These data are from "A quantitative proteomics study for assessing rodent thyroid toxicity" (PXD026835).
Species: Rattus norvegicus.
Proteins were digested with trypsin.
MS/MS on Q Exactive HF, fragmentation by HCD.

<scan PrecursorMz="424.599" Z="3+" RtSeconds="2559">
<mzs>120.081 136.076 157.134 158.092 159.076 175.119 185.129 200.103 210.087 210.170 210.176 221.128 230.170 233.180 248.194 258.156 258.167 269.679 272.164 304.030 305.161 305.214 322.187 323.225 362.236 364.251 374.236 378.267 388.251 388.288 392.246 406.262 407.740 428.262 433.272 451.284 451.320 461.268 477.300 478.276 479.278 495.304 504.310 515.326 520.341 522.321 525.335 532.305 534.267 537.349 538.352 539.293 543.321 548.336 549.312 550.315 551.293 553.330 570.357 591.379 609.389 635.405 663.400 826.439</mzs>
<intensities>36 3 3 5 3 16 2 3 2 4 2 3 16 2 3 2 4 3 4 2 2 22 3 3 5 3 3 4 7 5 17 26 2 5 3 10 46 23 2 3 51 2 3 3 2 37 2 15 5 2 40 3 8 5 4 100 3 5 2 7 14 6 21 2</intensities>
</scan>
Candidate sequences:
#1 (+304.21)-SSALASK(+304.21)	99%
Molecular formula: C43[13C]14H100N10[15N]4O17
Intensity explained: 66%
Backbone bonds with an ion: 6 of 6
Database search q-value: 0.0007
Observed mass: 1270.775 Da
Order taken from the database: none
Peaks accounted for: 157.134 = internal AL-28, 159.076 = internal SA, 185.129 = internal AL, 269.679 = y2^2+, 305.214 = intact tag, 364.251 = a1, 388.251 = y5-18^2+, 392.246 = b1, 451.284 = a2, 451.320 = y1, 461.268 = b2-18, 479.278 = b2, 520.341 = y2-18, 522.321 = a3, 532.305 = b3-18, 538.352 = y2, 550.315 = b3, 591.379 = y3-18, 609.389 = y3, 635.405 = a4, 663.400 = b4